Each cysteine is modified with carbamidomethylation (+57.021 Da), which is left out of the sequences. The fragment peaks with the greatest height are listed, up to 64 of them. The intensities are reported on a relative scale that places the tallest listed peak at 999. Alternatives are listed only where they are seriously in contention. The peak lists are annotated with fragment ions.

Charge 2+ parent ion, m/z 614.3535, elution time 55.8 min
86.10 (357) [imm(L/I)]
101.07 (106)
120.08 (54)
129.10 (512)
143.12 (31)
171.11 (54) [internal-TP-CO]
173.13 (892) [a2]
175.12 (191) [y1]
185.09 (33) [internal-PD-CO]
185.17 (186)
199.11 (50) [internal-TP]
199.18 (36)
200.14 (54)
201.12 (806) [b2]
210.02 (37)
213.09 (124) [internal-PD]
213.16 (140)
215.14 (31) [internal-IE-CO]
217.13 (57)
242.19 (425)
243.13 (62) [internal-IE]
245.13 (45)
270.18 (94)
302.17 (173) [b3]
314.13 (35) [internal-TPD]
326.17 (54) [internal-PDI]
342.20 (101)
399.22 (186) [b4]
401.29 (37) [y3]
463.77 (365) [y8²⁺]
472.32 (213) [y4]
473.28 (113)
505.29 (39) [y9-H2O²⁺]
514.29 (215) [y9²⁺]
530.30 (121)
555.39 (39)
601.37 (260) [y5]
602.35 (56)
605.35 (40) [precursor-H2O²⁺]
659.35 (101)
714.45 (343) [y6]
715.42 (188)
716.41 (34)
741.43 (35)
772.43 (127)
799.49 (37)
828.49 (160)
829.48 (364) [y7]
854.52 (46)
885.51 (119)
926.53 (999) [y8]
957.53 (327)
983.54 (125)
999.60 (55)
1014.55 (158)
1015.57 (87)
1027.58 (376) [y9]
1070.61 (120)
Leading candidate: TVTPDIEALIR 0.99
Mods: none; Formula: C54H94N14O18; Bond coverage: 8 of 10; Precursor neutral mass: 1226.692 Da; Residues the ladder does not order: T1-V2

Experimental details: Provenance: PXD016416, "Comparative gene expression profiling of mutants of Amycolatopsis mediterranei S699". The origin of the sample is Amycolatopsis mediterranei S699. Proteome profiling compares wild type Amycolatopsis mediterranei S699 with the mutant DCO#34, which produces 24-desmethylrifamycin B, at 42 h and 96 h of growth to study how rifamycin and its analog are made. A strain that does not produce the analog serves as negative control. The sample: material: cells. enzyme=trypsin. The mass spectrometer was Q Exactive.